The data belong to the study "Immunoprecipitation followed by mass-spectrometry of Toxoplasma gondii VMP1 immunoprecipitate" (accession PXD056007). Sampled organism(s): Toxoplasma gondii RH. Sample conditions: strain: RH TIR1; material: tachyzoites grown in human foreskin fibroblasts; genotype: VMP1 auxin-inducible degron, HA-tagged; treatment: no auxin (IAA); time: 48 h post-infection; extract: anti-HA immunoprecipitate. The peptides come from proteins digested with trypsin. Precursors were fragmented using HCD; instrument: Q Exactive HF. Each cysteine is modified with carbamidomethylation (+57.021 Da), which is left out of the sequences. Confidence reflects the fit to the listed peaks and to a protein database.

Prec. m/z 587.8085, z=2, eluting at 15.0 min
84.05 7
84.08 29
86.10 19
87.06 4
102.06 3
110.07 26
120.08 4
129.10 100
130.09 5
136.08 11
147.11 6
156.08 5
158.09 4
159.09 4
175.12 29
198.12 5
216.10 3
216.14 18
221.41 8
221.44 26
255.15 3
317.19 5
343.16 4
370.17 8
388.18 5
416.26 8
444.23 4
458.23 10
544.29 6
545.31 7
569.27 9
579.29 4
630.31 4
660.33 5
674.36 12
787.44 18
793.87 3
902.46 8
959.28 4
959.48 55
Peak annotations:
175.12  y1 +R
317.19  y3 +AA
416.26  y4 +V
545.31  y5 +E
674.36  y6 +E
787.44  y7 +L
902.46  y8 +D
959.48  y9 +G
544.29  y10++ +K
216.14  b2 +SK
388.18  b4 +GD
630.31  b6 +LE
158.09  y1-NH3
198.12  b2-H2O
255.15  b3-H2O
370.17  b4-H2O
579.29  precursor-NH3++
84.05  immonium E-H2O
84.08  immonium K-NH3
86.10  immonium L/I
102.06  immonium E
Proposed peptides:
#1 SKGDLEEVAAR: near certain, 99%
PTMs: none | Chemical formula: C48H83N15O19 | Monoisotopic mass: 1173.5990 Da | Explained intensity: 51% | Backbone bonds with an ion: 9 of 10 | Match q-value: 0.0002 | Protein: protein-serine/threonine phosphatase (BN1205_017620, B9PHR8) | Location: 463-473 | Organism: Toxoplasma gondii | Order taken from the database: none